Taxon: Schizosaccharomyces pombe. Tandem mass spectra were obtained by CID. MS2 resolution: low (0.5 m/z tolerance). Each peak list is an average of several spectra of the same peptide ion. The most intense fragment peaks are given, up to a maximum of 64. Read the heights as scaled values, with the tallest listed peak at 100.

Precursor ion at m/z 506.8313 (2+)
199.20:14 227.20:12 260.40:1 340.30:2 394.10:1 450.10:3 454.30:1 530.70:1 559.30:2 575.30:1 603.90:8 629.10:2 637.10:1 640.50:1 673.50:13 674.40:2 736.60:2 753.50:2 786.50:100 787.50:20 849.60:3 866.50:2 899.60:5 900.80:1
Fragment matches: 199.20 is a2, 227.20 is b2, 340.30 is b3, 454.30 is b4, 673.50 is y5, 674.40 is y5 iso1, 753.50 is b6, 786.50 is y6, 787.50 is y6 iso1, 849.60 is b7-NH3, 866.50 is b7, 899.60 is y7
Peptide matches:
#1 IILNWLIK (prob. 99%)
Calculated mass: 1011.6481 Da
Intensity explained: 88%
Protein: Protein-lysine N-methyltransferase rrg1 (rrg1, P40389)